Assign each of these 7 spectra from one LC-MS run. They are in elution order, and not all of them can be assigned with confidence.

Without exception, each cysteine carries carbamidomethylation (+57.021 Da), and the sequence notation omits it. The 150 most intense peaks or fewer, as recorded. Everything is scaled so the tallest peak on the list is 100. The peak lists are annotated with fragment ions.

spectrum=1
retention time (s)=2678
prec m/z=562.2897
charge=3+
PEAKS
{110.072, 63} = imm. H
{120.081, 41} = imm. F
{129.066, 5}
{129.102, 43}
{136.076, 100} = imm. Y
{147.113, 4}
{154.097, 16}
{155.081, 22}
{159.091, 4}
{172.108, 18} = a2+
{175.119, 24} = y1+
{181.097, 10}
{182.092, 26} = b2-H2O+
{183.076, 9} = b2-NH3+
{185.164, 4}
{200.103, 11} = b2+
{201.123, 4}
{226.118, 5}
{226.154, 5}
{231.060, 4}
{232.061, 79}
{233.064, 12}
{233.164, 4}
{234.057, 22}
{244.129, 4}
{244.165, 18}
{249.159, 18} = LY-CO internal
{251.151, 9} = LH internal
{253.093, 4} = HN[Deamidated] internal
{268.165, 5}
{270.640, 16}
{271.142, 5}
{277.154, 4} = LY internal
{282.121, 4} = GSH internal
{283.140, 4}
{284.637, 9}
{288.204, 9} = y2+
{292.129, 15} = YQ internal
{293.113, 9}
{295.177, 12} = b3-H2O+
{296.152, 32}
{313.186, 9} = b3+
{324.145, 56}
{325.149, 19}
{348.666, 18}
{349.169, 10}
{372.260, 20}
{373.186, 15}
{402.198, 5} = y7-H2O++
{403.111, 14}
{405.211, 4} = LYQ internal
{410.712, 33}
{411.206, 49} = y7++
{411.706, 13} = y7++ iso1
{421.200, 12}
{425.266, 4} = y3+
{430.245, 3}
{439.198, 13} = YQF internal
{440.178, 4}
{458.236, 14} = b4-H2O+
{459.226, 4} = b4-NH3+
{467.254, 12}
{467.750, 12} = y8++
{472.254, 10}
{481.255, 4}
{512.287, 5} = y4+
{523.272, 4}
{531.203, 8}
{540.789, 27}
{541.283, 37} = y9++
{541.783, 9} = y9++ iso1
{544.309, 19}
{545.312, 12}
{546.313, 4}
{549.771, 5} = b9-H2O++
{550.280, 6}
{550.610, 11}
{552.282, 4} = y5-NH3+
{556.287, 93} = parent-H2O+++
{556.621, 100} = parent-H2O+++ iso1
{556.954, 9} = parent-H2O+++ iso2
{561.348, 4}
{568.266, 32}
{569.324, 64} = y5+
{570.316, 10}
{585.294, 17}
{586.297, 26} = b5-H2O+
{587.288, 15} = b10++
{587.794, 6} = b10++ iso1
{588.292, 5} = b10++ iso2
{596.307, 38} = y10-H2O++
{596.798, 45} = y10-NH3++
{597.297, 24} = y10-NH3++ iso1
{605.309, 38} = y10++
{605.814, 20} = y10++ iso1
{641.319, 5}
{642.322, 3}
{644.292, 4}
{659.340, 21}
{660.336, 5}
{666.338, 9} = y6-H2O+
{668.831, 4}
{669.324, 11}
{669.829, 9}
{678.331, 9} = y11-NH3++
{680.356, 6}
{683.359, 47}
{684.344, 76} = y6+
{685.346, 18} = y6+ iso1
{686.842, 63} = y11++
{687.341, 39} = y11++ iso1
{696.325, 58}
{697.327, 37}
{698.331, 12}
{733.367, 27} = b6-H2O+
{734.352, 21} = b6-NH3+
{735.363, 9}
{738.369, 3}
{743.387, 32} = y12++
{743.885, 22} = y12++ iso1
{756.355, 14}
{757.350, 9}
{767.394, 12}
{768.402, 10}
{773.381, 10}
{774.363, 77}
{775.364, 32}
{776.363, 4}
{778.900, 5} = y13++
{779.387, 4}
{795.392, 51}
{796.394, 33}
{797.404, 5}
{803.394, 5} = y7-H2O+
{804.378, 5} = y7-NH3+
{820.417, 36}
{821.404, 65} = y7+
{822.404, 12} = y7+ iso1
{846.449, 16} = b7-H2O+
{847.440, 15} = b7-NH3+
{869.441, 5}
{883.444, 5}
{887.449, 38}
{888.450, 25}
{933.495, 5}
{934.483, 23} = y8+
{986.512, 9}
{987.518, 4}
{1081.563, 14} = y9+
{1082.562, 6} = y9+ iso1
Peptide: QALYQFLHN[Deamidated]GSHLR
P(correct): 99%
Precursor mass error: -0.5 ppm
Explained intensity: 53%
Protein's organism: Homo sapiens

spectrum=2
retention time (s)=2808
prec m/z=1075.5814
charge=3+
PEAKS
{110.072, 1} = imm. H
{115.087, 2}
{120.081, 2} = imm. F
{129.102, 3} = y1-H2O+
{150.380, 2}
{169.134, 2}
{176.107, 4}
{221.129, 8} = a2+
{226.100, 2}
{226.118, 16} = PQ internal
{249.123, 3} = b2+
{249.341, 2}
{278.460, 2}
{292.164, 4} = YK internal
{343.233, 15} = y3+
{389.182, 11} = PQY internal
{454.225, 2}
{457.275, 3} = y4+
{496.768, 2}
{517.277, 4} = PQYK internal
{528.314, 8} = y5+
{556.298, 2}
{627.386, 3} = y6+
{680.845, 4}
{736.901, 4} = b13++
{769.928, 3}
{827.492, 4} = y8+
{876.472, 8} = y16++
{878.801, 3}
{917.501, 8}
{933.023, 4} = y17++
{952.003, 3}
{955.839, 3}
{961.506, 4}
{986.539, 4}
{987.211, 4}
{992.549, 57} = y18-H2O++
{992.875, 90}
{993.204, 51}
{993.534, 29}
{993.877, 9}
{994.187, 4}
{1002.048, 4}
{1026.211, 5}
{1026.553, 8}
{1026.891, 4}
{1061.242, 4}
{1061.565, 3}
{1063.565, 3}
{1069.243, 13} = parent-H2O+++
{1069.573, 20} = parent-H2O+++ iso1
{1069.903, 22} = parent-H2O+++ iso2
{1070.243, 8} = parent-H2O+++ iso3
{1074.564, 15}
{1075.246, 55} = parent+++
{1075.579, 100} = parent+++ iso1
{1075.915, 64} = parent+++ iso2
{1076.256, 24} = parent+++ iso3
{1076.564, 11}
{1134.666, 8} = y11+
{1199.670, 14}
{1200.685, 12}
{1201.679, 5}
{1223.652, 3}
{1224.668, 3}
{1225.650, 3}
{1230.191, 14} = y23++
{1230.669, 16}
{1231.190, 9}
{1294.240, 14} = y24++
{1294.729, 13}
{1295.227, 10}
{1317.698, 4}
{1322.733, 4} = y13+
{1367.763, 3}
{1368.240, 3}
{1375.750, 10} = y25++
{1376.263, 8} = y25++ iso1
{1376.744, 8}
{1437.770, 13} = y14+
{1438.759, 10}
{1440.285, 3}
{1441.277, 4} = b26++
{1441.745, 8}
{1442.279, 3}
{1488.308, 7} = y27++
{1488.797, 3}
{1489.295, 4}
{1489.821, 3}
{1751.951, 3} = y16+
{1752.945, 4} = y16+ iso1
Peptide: FTPQYKGTVTVHLWKDSTGHLSLVANPVK via the M+1 peak
P(correct): 90%
Explained intensity: 56%
Protein's organism: Homo sapiens

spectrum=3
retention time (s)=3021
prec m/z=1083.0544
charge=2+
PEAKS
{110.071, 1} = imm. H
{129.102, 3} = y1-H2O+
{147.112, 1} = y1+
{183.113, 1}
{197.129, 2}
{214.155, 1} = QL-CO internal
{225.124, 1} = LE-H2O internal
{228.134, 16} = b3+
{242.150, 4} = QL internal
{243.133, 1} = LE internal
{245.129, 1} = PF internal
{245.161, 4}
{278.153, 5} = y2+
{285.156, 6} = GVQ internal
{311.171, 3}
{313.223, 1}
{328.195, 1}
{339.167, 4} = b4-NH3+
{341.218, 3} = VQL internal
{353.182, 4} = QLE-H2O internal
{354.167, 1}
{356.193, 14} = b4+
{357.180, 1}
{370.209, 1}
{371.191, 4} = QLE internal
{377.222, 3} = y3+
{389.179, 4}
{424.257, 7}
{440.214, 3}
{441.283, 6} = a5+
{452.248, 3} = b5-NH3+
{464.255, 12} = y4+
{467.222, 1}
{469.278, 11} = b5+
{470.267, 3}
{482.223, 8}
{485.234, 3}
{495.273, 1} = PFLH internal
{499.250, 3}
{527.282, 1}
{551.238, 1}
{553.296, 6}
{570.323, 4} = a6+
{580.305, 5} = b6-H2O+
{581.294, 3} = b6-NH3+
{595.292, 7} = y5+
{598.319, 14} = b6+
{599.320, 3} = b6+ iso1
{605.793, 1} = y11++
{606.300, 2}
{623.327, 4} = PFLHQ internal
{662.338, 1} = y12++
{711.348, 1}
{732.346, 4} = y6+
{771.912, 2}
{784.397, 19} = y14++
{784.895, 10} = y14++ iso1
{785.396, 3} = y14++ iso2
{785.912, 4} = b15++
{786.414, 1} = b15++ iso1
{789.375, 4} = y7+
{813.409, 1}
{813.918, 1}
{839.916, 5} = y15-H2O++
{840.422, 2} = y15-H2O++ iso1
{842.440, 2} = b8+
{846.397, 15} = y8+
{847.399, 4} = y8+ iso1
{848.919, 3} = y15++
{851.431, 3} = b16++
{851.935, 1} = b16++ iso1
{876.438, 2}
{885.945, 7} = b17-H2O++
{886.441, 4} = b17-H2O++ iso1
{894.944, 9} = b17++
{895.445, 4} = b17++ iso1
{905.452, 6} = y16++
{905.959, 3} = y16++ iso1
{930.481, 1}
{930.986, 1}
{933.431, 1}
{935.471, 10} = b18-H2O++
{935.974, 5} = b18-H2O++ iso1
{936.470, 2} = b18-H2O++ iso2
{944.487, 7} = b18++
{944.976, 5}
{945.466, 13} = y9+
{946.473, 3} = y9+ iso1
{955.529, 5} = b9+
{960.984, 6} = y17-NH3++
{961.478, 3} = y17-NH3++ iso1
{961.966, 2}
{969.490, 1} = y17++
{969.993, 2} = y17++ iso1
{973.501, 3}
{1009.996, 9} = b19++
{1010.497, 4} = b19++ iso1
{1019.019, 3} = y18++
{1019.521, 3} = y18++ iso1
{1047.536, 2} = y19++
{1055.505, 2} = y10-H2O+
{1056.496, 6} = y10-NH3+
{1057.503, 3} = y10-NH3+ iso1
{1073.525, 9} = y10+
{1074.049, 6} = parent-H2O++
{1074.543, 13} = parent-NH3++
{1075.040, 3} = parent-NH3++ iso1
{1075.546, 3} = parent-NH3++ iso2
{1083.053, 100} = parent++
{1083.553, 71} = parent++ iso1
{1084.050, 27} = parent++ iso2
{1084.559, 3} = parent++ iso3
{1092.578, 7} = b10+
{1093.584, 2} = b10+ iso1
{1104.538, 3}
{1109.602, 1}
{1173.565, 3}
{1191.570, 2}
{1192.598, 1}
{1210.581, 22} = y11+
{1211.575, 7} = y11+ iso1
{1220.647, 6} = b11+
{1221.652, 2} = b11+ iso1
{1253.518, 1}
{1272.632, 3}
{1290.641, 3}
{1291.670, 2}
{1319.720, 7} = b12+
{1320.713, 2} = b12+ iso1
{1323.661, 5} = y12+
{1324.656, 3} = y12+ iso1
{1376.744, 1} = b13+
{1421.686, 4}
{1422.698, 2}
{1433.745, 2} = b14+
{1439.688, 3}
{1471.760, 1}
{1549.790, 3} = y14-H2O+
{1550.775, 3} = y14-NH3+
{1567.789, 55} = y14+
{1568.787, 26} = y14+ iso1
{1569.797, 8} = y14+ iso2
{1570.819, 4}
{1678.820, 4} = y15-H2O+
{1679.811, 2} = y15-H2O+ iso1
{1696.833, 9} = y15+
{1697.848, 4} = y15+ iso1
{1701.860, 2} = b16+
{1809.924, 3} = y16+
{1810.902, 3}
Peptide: AGVQLEPFLHQVGGHMSVMK
P(correct): 99%
Precursor mass error: +1.0 ppm
Explained intensity: 87%
Protein's organism: Homo sapiens

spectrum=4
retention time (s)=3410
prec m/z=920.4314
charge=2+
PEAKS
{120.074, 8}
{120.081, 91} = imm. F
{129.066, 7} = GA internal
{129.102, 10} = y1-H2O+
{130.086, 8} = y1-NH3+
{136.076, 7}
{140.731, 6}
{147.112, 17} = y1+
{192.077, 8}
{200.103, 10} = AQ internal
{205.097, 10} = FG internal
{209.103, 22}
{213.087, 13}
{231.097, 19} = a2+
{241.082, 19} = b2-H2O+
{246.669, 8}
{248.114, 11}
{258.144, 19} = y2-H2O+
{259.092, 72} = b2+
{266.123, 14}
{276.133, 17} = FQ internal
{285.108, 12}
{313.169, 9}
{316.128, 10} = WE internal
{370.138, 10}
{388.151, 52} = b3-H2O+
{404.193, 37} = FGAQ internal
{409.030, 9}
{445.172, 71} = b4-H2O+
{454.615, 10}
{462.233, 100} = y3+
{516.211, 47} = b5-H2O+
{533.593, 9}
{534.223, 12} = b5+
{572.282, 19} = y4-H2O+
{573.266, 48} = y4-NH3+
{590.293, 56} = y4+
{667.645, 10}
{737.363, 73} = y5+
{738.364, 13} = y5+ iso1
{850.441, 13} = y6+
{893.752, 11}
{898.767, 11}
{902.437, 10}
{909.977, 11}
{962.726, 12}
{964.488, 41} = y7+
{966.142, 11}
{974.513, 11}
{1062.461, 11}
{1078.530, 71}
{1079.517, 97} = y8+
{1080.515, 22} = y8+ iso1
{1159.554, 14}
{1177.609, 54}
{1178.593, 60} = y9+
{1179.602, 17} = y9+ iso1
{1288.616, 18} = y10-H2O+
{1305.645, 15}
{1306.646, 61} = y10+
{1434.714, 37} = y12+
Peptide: EEFGAQVN[Deamidated]NLFQWEK
P(correct): 55%
Also possible: EEFGAQ[Deamidated]VNNLFQWEK 40%
Too few site-determining ions to place the modification firmly.
Protein's organism: Homo sapiens

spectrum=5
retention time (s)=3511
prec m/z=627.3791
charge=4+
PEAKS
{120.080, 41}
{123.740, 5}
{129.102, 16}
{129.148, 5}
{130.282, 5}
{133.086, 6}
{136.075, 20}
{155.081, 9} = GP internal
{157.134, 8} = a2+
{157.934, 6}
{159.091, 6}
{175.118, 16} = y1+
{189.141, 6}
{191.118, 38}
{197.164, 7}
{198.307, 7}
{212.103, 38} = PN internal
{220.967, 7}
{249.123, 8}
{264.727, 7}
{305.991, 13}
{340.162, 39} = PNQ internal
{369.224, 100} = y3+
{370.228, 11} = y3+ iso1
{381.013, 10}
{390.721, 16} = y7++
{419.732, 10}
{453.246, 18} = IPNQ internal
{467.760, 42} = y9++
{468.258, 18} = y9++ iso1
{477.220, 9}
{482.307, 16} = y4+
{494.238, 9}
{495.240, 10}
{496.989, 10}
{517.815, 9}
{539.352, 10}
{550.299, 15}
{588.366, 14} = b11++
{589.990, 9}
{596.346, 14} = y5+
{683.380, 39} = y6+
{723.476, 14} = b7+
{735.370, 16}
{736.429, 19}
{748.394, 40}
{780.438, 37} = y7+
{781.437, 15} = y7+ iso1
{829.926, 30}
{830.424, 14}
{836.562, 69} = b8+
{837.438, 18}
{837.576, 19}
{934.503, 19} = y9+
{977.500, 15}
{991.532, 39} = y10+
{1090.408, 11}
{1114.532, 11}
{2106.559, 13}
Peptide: ALLKPLSIPNQLLLGPGPSNLPPR via the M+1 peak
P(correct): 90%
Explained intensity: 54%
Protein's organism: Homo sapiens

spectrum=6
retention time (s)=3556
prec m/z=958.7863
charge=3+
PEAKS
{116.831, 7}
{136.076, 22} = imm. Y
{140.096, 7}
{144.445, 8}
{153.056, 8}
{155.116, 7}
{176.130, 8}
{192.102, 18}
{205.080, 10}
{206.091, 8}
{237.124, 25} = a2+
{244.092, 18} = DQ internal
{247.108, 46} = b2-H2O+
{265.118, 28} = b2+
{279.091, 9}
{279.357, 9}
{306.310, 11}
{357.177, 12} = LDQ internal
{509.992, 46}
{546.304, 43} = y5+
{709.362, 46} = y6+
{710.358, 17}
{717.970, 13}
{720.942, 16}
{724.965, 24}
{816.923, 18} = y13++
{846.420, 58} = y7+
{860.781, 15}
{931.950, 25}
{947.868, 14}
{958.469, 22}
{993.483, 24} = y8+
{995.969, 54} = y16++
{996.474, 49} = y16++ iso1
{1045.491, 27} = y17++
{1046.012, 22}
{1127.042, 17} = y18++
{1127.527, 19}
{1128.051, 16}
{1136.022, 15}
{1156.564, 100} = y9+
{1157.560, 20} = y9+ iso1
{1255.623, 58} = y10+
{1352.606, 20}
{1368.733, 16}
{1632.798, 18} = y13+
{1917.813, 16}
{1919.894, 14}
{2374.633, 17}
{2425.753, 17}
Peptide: YTLDQYVENDYTIVYFHYGLNSR via the M+1 peak
P(correct): 90%
Explained intensity: 59%
Protein's organism: Homo sapiens

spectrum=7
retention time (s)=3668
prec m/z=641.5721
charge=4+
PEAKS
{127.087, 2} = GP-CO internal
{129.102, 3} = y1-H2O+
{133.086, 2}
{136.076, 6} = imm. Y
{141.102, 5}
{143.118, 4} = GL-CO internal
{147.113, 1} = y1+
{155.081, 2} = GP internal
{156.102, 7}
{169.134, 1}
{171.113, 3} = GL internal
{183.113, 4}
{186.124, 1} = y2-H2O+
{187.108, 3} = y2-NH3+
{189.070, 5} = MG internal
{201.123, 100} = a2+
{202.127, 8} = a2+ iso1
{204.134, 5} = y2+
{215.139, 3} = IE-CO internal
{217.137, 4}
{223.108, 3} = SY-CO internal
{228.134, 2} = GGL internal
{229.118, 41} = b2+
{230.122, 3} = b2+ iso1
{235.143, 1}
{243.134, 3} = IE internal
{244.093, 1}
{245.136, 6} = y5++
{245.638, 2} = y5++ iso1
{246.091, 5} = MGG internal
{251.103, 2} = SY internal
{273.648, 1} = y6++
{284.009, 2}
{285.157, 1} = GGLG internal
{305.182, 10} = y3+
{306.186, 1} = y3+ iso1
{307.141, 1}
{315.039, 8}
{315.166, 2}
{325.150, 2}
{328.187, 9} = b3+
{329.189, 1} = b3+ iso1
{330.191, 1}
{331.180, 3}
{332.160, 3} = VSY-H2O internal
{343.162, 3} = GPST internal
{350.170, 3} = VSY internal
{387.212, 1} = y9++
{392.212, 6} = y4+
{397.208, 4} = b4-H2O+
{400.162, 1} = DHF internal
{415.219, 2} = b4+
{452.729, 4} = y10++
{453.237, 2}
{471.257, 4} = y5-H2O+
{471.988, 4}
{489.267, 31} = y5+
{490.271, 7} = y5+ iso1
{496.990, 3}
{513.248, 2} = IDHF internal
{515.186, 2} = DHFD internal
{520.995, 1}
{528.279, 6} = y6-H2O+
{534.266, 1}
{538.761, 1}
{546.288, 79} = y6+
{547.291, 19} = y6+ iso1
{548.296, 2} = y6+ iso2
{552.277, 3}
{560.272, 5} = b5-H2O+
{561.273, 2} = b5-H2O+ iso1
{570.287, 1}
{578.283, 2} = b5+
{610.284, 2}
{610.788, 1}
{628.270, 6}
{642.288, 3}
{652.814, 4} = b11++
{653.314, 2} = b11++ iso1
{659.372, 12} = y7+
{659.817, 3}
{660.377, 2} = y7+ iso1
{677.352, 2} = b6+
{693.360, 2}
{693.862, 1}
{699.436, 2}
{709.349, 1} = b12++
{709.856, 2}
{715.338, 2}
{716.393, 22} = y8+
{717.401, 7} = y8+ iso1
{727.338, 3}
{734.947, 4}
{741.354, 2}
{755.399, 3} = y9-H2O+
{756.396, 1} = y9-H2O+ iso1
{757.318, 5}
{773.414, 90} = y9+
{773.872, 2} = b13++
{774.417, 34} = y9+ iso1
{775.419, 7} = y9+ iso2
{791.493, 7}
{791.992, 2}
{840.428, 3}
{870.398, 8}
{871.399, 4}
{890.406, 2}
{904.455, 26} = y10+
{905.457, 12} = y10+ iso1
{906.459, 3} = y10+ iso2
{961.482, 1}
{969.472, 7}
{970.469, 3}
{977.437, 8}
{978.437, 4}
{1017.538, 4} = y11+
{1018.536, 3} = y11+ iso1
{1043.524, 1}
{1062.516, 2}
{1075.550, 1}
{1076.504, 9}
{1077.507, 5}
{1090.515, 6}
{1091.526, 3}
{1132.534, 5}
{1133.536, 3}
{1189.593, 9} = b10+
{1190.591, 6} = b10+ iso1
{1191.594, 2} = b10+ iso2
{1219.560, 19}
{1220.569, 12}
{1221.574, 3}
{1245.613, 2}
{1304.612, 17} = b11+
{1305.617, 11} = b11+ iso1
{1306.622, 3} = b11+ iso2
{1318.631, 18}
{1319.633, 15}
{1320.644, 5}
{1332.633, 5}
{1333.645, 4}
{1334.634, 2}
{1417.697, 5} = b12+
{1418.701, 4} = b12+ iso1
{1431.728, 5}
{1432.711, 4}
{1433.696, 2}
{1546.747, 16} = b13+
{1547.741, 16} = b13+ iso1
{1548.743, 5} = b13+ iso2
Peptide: DIVSYVIDHFDIEIMGGLGPSTGK
P(correct): 99%
Precursor mass error: -3.2 ppm
Explained intensity: 73%
Protein's organism: Homo sapiens

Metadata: Organism(s): Homo sapiens. Enzyme used for proteolysis: trypsin. The method of fragmentation was HCD.